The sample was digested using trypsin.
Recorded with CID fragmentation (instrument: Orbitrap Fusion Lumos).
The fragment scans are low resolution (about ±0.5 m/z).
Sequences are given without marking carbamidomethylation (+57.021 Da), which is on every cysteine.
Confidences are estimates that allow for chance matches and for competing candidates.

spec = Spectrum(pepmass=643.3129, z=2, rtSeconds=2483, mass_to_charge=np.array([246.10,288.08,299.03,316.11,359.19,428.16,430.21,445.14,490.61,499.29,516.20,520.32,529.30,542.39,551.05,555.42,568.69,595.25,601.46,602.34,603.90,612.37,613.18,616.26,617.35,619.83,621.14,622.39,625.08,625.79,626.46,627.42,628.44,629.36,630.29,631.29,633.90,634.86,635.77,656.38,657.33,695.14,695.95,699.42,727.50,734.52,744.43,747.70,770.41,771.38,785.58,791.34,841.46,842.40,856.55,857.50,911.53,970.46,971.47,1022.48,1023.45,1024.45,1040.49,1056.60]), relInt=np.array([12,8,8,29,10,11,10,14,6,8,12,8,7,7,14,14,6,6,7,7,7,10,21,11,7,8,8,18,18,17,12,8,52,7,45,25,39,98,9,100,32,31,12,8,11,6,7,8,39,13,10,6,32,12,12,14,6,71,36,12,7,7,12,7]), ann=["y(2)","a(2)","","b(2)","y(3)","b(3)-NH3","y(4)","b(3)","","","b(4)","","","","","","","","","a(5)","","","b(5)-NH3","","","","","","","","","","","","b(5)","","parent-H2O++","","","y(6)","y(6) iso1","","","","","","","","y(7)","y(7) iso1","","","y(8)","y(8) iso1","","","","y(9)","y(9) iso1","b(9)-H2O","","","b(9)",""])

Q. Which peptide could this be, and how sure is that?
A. WEEANPEALAR, probability 99%